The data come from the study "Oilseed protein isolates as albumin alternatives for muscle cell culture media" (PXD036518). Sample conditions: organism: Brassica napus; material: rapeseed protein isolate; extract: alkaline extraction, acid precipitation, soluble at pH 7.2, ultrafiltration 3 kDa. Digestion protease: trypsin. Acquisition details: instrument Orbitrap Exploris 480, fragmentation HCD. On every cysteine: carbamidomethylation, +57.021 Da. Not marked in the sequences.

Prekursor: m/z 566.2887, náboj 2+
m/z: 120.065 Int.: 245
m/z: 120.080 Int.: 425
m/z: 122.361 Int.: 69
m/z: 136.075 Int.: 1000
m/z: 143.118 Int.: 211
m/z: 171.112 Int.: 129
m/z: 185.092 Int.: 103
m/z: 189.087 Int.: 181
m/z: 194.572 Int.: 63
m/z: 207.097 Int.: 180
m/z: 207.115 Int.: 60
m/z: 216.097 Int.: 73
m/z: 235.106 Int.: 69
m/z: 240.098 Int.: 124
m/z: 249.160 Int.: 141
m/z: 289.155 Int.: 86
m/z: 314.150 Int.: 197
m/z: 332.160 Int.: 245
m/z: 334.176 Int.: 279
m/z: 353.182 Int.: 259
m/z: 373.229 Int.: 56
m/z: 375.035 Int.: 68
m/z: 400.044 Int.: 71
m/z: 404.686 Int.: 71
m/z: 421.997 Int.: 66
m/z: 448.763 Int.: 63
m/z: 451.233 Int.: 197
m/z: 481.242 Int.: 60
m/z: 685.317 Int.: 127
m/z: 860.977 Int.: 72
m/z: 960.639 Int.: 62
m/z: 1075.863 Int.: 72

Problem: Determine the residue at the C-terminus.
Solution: T (threonine).

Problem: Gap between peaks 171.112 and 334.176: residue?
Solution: Observed 163.064, residue mass 163.063, matched to tyrosine (Y).

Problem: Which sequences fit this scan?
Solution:
#1 GLYLPSFFST | 99%

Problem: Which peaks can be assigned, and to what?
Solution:
120.065  y1
120.080  imm. F
136.075  imm. Y
143.118  a2
171.112  b2
185.092  internal-PS
189.087  y2-H2O
207.097  y2
235.106  internal-SF
314.150  internal-PSF-H2O
332.160  internal-PSF
334.176  b3
685.317  y6

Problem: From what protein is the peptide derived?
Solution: Cruciferin BnC1 (BnC1, P33523, Brassica napus), residues 77 to 86 (shared; other genes: 9).

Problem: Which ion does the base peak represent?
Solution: m/z 136.075, ion imm. Y, the immonium ion of tyrosine.

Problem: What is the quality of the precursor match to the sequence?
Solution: That is an error of -1.7 ppm, since the calculated m/z is 566.2897.